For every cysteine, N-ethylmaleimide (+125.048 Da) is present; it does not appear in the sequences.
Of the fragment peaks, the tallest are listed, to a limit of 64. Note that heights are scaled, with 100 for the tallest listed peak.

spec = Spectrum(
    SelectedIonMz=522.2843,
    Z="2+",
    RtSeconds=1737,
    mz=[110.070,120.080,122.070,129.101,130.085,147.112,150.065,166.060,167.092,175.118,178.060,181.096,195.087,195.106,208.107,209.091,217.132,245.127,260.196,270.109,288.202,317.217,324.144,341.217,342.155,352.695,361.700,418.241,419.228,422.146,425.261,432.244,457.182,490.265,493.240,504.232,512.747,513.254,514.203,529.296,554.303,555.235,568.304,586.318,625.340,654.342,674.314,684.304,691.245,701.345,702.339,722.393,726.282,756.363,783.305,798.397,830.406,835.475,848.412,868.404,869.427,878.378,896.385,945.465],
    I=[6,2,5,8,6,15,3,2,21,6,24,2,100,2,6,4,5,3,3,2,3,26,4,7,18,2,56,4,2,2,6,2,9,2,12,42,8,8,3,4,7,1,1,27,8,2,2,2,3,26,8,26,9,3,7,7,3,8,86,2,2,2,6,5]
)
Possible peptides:
- (-17.03)-QPLPAEHLR [0.99]
Molecular formula: C47H74N14O13; Calculated monoisotopic mass: 1042.5560 Da; Error: -1.8 ppm; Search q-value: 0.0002; Measured neutral mass: 1042.554 Da; Residues the ladder does not order: Q1-P2
Peak identities: 110.070 [H immonium] | 175.118 [y1] | 181.096 [a2] | 209.091 [b2] | 288.202 [y2] | 352.695 [y6-H2O++] | 361.700 [y6++] | 418.241 [y7++] | 419.228 [b4] | 425.261 [y3] | 490.265 [b5] | 554.303 [y4] | 625.340 [y5] | 722.393 [y6] | 756.363 [b7] | 835.475 [y7]

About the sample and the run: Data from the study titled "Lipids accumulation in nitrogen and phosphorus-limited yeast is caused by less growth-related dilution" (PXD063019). The study covers Yarrowia lipolytica and Rhodotorula toruloides. For digestion, trypsin was used. Tandem mass spectra were obtained by HCD.